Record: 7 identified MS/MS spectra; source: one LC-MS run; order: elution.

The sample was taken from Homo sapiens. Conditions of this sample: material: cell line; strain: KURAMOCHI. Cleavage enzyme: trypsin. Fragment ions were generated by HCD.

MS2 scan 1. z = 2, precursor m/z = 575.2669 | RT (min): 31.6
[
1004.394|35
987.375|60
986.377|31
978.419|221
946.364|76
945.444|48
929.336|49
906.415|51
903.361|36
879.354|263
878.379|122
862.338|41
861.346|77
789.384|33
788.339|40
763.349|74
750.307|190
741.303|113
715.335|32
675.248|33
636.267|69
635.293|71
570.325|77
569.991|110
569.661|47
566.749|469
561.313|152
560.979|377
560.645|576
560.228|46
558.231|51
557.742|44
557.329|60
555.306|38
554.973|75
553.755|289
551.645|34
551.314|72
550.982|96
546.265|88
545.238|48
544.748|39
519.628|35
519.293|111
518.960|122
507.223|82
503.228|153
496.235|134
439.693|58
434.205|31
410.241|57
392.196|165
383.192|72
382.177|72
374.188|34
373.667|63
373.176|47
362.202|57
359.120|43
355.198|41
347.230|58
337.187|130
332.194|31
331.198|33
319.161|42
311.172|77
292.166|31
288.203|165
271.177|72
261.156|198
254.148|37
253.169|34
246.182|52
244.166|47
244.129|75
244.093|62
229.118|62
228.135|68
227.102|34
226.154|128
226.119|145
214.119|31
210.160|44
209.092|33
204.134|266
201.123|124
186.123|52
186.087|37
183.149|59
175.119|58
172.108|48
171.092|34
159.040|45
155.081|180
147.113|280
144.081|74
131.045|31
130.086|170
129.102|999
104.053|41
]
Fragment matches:
y1 +K	147.113
y2 +N	261.156
y3 +M	392.196
y4 +D	507.223
y5 +E	636.267
y6 +N	750.307
y7 +E	879.354
y8 +V	978.419
b1 +[Carbamyl]-K	172.108
b2 +V	271.177
y1-H2O	129.102
y1-NH3	130.086
y2-NH3	244.129
y3-H2O	374.188
y7-H2O	861.346
b2-H2O	253.169
b2-NH3	254.148
b3-NH3	383.192
b6-NH3	741.303
precursor-NH3^2	566.749
internal NED	359.120
imm. M	104.053
Interpretation: [Carbamyl]-KVENEDMNK
Conf.: 99%
Source protein: Septin-2 (SEPTIN2, Q15019)
Measured neutral mass: 1148.519 Da

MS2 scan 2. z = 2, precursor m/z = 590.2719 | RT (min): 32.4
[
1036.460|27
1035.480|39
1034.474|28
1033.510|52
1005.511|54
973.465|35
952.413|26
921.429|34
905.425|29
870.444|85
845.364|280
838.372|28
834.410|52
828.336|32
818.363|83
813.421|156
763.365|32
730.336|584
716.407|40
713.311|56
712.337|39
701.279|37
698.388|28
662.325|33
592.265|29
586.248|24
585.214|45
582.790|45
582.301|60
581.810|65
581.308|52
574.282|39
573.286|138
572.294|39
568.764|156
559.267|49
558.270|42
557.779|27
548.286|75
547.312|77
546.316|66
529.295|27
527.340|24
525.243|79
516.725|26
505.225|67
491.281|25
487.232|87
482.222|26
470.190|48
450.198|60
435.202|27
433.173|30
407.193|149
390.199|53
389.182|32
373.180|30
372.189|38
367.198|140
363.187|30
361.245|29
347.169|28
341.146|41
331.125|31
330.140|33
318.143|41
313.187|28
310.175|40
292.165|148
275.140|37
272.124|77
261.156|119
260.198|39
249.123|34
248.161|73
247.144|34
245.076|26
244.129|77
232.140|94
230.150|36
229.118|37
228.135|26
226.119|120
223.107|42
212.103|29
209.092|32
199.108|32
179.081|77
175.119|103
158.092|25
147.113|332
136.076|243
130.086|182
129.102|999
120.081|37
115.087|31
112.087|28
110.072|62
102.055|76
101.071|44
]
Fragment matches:
y1 +K	147.113
y2 +N	261.156
y3 +E	390.199
y4 +D	505.225
y6 +PQ	730.336
y7 +D	845.364
y8 +K	973.465
y8^2	487.232
b3 +[Carbamyl]-YKD	450.198
y1-H2O	129.102
y1-NH3	130.086
y2-NH3	244.129
y3-H2O	372.189
y6-NH3	713.311
y7-NH3	828.336
b2-NH3	318.143
b3-NH3	433.173
a1	179.081
internal DPQ	341.146
internal PQDE	470.190
imm. Q	101.071
imm. E	102.055
imm. Y	136.076
Interpretation: [Carbamyl]-YKDPQDENK
Conf.: 99%
Measured neutral mass: 1178.529 Da

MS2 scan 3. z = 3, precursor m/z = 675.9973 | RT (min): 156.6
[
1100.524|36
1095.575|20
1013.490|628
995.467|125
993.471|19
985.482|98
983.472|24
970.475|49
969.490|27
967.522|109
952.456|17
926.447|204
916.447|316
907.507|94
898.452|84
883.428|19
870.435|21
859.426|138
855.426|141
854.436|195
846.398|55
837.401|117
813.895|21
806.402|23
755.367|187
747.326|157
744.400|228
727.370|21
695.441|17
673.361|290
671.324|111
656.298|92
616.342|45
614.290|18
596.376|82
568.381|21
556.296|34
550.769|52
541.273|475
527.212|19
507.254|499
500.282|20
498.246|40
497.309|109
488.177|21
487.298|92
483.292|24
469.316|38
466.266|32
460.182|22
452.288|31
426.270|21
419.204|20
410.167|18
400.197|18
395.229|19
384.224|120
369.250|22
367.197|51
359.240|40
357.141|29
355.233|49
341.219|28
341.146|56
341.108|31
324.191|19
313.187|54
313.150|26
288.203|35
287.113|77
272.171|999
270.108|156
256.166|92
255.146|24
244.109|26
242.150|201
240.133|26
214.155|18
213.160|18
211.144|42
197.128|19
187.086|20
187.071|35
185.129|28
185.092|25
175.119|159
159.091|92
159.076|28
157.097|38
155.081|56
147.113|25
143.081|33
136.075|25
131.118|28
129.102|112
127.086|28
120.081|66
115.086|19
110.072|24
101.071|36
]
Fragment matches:
y1 +R	175.119
y2 +I	288.203
y3 +A	359.240
y4 +Q	487.298
y5 +E	616.342
y6 +G	673.361
y7 +A	744.400
y8 +D	859.426
y9 +G	916.447
y10^2 +P	507.254
y11 +S	1100.524
y11^2	550.769
y16^2	813.895
y17^2 +L	870.435
b2 +[Carbamyl]-GW	287.113
b3 +L	400.197
b4 +R	556.296
b5 +D	671.324
b8 +PSA	926.447
y7-NH3	727.370
b7-H2O	837.401
b7-H2O^2	419.204
b9-H2O	995.467
a8	898.452
precursor^2	1013.490
internal PG-CO	127.086
internal PG	155.081
internal PS-CO	157.097
internal SA	159.076
internal PS	185.092
internal AI	185.129
internal DA	187.071
internal PGD	270.108
internal ASPG	313.150
internal QAI	313.187
internal PGDA	341.146
internal SPGD	357.141
internal PGDAGE	527.212
imm. Q	101.071
imm. W	159.091
Interpretation: [Carbamyl]-GWLRDPSASPGDAGEQAIR
Conf.: 99%
Source protein: Vinculin (VCL, P18206)
Measured neutral mass: 2024.970 Da

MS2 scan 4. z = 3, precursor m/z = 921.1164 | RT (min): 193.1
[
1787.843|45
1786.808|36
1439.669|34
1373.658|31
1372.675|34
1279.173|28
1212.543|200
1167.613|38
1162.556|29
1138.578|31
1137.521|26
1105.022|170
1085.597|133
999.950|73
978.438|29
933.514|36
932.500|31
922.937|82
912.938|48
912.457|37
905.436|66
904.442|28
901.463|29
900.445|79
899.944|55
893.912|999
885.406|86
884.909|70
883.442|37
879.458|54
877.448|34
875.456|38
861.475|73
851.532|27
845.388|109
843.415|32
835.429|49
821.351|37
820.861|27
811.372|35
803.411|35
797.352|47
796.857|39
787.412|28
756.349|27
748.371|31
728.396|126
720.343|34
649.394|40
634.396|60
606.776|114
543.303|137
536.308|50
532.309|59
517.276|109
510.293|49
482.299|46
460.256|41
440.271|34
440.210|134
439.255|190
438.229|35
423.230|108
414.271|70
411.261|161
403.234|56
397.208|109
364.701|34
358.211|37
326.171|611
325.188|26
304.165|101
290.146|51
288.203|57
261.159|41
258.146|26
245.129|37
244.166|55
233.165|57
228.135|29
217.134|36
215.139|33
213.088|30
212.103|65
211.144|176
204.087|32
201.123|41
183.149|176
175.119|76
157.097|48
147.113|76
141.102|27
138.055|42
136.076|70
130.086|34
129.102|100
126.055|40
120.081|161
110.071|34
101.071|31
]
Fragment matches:
y1 +K	147.113
y4 +KQE	532.309
y6 +TD	748.371
y9 +EME	1137.521
y13^2	796.857
y14^2 +P	845.388
y15 +P	1786.808
y15^2	893.912
y17^2 +PD	999.950
y19^2 +PI	1105.022
b2 +[Carbamyl]-AP	212.103
b3 +L	325.188
b4 +D	440.210
b16^2	877.448
y1-H2O	129.102
y1-NH3	130.086
y2-H2O	258.146
y15-H2O^2	884.909
y15-NH3^2	885.406
internal PLD	326.171
internal PLDI	439.255
internal PLDIP	536.308
internal PLDIPI	649.394
imm. Q	101.071
y13^2 iso1	797.352
Interpretation: [Carbamyl]-APLDIPIPDPPPKDDEMETDKQEK
Conf.: 99%
Source protein: Proteasome activator complex subunit 2 (PSME2, Q9UL46)
Measured neutral mass: 2760.327 Da

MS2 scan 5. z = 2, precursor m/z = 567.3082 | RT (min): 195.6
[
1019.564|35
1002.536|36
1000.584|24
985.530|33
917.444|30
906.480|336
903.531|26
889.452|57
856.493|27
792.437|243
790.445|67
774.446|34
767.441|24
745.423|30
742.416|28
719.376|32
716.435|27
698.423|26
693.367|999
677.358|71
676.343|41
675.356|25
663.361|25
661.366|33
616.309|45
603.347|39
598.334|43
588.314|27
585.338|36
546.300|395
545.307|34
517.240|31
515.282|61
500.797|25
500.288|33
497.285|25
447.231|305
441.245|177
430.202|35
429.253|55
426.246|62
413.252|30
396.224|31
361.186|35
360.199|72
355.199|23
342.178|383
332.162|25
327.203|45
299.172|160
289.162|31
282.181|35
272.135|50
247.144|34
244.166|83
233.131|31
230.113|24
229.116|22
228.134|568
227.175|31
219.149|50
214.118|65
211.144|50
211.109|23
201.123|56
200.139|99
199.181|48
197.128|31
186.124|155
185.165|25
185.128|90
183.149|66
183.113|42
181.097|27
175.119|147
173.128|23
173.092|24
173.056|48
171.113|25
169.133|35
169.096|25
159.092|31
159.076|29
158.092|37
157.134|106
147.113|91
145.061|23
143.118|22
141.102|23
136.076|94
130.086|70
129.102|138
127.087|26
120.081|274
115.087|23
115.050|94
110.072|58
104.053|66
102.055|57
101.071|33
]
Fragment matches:
y1 +R	175.119
y2 +N	289.162
y3 +A	360.199
y4 +S	447.231
y5 +V	546.300
y6 +F	693.367
y7 +V	792.437
y8 +N	906.480
y9 +I	1019.564
b1 +[Carbamyl]-A	115.050
b2 +I	228.134
b3 +N	342.178
b4 +V	441.245
b5 +F	588.314
y1-NH3	158.092
y2-NH3	272.135
y4-NH3	430.202
y6-H2O	675.356
y6-NH3	676.343
y8-NH3	889.452
y9-NH3	1002.536
a2	200.139
a4	413.252
internal SA	159.076
internal NV-CO	186.124
internal NV	214.118
internal VF-CO	219.149
internal VF	247.144
internal INV	327.203
internal NVF	361.186
imm. F	120.081
Interpretation: [Carbamyl]-AINVFVSANR
Conf.: 99%
Source protein: Programmed cell death protein 10 (PDCD10, Q9BUL8)
Measured neutral mass: 1132.602 Da

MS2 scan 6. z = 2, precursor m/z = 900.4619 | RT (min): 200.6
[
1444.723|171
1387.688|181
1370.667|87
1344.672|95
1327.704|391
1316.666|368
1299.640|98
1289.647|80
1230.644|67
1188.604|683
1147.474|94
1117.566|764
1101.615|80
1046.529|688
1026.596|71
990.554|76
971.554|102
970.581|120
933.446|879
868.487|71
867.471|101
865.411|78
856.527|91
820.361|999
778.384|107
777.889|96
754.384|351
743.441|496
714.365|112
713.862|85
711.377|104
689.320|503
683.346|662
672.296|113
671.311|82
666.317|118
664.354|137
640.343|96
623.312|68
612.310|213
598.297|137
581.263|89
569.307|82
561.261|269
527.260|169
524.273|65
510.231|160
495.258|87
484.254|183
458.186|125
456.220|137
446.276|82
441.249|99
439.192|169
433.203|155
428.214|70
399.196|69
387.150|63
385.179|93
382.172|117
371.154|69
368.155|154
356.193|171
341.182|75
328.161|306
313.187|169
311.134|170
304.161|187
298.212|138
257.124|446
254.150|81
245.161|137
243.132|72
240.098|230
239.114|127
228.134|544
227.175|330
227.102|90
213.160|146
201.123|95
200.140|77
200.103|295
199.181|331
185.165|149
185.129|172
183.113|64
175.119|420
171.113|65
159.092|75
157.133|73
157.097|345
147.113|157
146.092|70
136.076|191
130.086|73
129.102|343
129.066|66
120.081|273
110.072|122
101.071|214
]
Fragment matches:
y1 +R	175.119
y2 +E	304.161
y3 +E	433.203
y4 +Q	561.261
y5 +Q	689.320
y6 +M	820.361
y7 +L	933.446
y8 +L	1046.529
y9 +A	1117.566
y10 +A	1188.604
y11 +Q	1316.666
y12 +Q	1444.723
b1 +[Carbamyl]-L	157.097
b2 +A	228.134
b3 +Q	356.193
b4 +Q	484.254
b5 +Q	612.310
b6 +A	683.346
b7 +A	754.384
b8 +L	867.471
y5-H2O	671.311
y5-NH3	672.296
y11-NH3	1299.640
y12-H2O^2	713.862
y13-H2O^2	777.889
y13-NH3^2	778.384
b6-NH3	666.317
a1	129.102
a2	200.140
internal AL-CO	157.133
internal AL	185.129
internal LL-CO	199.181
internal AQ	200.103
internal LL	227.175
internal QQ	257.124
internal ALL	298.212
internal AQQ	328.161
internal QEE	387.150
internal QQAA	399.196
internal AQQQ	456.220
imm. Q	101.071
y12-H2O^2 iso1	714.365
Interpretation: [Carbamyl]-LAQQQAALLMQQEER
Conf.: 99%
Source protein: Splicing factor 3B subunit 2 (SF3B2, Q13435)
Measured neutral mass: 1798.909 Da

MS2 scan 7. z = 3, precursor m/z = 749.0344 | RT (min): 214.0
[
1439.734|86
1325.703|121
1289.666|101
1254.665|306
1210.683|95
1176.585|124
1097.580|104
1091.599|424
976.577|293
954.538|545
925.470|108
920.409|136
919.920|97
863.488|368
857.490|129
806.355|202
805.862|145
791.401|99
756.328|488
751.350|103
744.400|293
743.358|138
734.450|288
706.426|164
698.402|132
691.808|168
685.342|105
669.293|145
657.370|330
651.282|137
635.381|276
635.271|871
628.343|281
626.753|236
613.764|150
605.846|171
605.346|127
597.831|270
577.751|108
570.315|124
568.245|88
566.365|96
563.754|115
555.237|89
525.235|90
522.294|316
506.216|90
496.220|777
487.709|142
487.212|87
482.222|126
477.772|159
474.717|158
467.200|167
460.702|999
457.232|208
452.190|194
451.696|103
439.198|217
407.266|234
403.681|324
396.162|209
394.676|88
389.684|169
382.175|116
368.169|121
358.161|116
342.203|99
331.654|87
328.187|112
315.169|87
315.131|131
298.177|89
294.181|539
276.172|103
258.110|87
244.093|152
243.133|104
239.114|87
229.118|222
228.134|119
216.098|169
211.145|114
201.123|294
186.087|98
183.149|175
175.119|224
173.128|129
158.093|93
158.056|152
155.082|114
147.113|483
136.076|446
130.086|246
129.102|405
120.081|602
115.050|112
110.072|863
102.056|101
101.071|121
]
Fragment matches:
y1 +K	147.113
y2 +F	294.181
y3 +I	407.266
y4 +D	522.294
y5 +I	635.381
y6 +V	734.450
y7 +E	863.488
y8 +L	976.577
y9 +D	1091.599
y10 +Y	1254.665
y11 +A	1325.703
y12 +N	1439.734
y16^2	925.470
b1 +[Carbamyl]-N	158.056
b3 +TH	396.162
b4 +A	467.200
b5 +T	568.245
b6 +T	669.293
b7 +H	806.355
b7^2	403.681
b8 +N	920.409
b8^2	460.702
b9^2 +A	496.220
b10^2 +Y	577.751
b11^2 +D	635.271
b12^2 +L	691.808
b13^2 +E	756.328
b14^2 +V	805.862
b16^2 +ID	919.920
y1-H2O	129.102
y1-NH3	130.086
y2-H2O	276.172
b6-H2O	651.282
b7-H2O^2	394.676
b8-H2O^2	451.696
b8-NH3^2	452.190
b9-H2O^2	487.212
b9-NH3^2	487.709
b11-NH3^2	626.753
a3	368.169
precursor-NH3^3	743.358
internal NA-CO	158.093
internal NA	186.087
internal DL-CO	201.123
internal DL	229.118
internal TH	239.114
internal LE	243.133
internal VID	328.187
internal LEV	342.203
internal DLE	358.161
internal DLEV	457.232
imm. E	102.056
imm. H	110.072
imm. F	120.081
imm. Y	136.076
Interpretation: [Carbamyl]-NTHATTHNAYDLEVIDIFK
Conf.: 99%
Source protein: Poly [ADP-ribose] polymerase 1 (PARP1, P09874)
Measured neutral mass: 2244.081 Da